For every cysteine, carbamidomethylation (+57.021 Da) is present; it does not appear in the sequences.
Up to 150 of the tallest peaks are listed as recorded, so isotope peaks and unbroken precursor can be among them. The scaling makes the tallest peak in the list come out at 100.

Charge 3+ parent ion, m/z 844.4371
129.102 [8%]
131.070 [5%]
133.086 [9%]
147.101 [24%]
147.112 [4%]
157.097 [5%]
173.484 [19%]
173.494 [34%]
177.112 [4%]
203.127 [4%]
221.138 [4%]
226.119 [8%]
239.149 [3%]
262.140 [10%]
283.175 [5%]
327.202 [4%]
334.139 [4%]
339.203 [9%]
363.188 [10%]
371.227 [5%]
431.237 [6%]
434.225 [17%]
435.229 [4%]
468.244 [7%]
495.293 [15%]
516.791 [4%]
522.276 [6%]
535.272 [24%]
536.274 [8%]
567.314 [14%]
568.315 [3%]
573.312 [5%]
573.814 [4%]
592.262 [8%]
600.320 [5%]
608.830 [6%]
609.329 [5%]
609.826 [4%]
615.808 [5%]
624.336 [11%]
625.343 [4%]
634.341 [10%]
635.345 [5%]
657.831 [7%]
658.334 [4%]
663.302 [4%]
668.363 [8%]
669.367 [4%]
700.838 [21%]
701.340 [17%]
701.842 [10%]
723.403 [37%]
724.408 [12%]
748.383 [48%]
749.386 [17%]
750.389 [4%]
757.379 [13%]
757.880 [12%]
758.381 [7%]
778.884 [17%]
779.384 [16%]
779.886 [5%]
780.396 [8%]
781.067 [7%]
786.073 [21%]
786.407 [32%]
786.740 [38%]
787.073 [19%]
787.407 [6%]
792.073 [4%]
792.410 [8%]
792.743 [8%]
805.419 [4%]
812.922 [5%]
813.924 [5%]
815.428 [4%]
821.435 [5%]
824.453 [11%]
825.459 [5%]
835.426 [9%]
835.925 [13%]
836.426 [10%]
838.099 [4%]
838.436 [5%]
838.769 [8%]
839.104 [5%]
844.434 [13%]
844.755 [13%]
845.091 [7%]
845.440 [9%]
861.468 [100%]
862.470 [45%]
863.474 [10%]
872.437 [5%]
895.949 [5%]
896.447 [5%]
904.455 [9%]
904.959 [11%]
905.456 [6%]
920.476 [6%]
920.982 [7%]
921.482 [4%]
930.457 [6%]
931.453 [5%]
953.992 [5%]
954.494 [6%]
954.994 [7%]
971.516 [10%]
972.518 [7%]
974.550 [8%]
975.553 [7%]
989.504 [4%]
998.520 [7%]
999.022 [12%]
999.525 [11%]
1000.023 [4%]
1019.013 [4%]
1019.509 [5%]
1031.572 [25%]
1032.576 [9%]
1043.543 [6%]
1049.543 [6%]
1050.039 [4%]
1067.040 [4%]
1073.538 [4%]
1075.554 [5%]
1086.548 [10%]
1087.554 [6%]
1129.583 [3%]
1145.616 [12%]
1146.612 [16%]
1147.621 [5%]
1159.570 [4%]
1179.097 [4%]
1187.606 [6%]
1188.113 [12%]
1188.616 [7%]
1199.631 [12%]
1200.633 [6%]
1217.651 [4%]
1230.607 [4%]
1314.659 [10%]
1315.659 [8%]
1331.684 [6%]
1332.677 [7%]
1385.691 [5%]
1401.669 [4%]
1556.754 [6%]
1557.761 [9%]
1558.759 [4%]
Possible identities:
  GVPQIEVTFDIDANGILNVTATDK isolated at M+1	fairly confident, 90%
Calculated monoisotopic mass: 2529.2962 Da; Bonds covered: 20 of 23; Observed mass: 2530.289 Da (M+1 peak)
Peak annotations:
ion	m/z
y8	861.468
y7	748.383
y8 iso1	862.470
b7	723.403
y10	1031.572
y5	535.272
y4	434.225
y7 iso1	749.386
y11 iso1	1146.612
b5	495.293
internal PQIEV	567.314
b11	1199.631
y22++ iso1	1188.113
y11	1145.616
b7 iso1	724.408
b6	624.336
y17++ iso1	904.959
b8	824.453
b10	1086.548
y3	363.188
y8 iso2	863.474
b9	971.516
y2	262.140
b12	1314.659
y6	634.341
y10 iso1	1032.576
y17++	904.455
internal PQI	339.203
b15 iso1	1557.761
parent-H2O+++ iso2	838.769
b12 iso1	1315.659
y22+++ iso1	792.410
y5 iso1	536.274
y9	974.550
a2	129.102
internal PQIEVT	668.363
internal PQ	226.119
y22+++ iso2	792.743
y13-NH3++	657.831
internal PQIE	468.244
b9 iso1	972.518
y9 iso1	975.553
y13 iso1	1332.677
y22++ iso2	1188.616
y18++ iso2	954.994
y13	1331.684
y18++ iso1	954.494
y17++ iso2	905.456
y12++	608.830
y22++	1187.606
b15	1556.754
y8++	431.237
b10 iso1	1087.554
b11 iso1	1200.633
y18++	953.992
b13	1385.691
y12++ iso1	609.329
y12-NH3++	600.320
parent-H2O+++ iso3	839.104
b8 iso1	825.459
parent-H2O+++ iso1	838.436
y11++	573.312
y11 iso2	1147.621
y17-NH3++	895.949
b2	157.097
y6 iso1	635.345
y17-NH3++ iso1	896.447
y12++ iso2	609.826
y13-NH3++ iso1	658.334
b15 iso2	1558.759
y1	147.112
internal LNV	327.202
b6 iso1	625.343
internal PQIEVT iso1	669.367
y4 iso1	435.229
y7 iso2	750.389
y22+++	792.073
y11++ iso1	573.814
y22-NH3++	1179.097
parent-H2O+++	838.099
internal PQIEV iso1	568.315

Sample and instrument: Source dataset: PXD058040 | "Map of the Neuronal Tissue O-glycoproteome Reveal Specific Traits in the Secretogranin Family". Sample from Homo sapiens. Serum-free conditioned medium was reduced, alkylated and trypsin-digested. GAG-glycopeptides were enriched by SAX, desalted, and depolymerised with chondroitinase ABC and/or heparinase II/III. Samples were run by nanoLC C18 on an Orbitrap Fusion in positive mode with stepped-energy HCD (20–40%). Recorded for this sample: strain: SH-SY5Y; material: conditioned culture medium (secretome); genotype: wild type; medium: serum-free RPMI. Digestion was done with trypsin. Recorded with HCD fragmentation (instrument: Orbitrap Fusion).